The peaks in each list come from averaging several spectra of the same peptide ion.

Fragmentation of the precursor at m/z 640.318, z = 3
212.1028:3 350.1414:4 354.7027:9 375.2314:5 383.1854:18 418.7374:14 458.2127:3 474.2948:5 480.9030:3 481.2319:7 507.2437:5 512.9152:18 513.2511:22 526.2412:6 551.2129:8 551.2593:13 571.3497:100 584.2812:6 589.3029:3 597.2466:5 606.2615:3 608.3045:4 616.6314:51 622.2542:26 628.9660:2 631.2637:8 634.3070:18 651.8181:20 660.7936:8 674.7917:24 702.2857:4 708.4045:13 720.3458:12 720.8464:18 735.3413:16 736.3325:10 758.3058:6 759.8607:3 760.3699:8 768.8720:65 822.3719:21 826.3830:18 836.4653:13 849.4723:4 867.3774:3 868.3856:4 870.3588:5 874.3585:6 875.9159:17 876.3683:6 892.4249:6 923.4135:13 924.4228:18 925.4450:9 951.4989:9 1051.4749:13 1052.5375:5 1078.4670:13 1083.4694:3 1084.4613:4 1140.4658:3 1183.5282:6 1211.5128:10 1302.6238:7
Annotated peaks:
int(DPH) 350.1414
y6²⁺ 354.7027
y3 375.2314
b4 383.1854
y8²⁺ 418.7374
y4 474.2948
y15³⁺ 551.2593
y5 571.3497
y16³⁺ 584.2812
b12-H2O²⁺ 597.2466
b12²⁺ 606.2615
y11²⁺ 608.3045
y17³⁺ 616.6314
p-H2O³⁺ 634.3070
y12²⁺ 651.8181
b13²⁺ 674.7917
y6 708.4045
y13²⁺ 720.3458
y13²⁺ iso1 720.8464
y14-H2O²⁺ 759.8607
y14-NH3²⁺ 760.3699
y14²⁺ 768.8720
y15²⁺ 826.3830
y8 836.4653
b8 867.3774
y16²⁺ 875.9159
y9 951.4989
y10 1052.5375
b10 1083.4694
b10 iso1 1084.4613
b11 1140.4658
a12 1183.5282
b12 1211.5128
y12 1302.6238
Best match: APVDPHSYTDGAHPVISR
Probability correct: 99%
Mods: none
Theoretical neutral mass: 1917.9333 Da
Matched intensity: 65%
Bond coverage: 15 of 17
Residues whose order the peaks leave open: I16-R18

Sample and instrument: Derived from Zea mays. The spectra were recorded with CID fragmentation.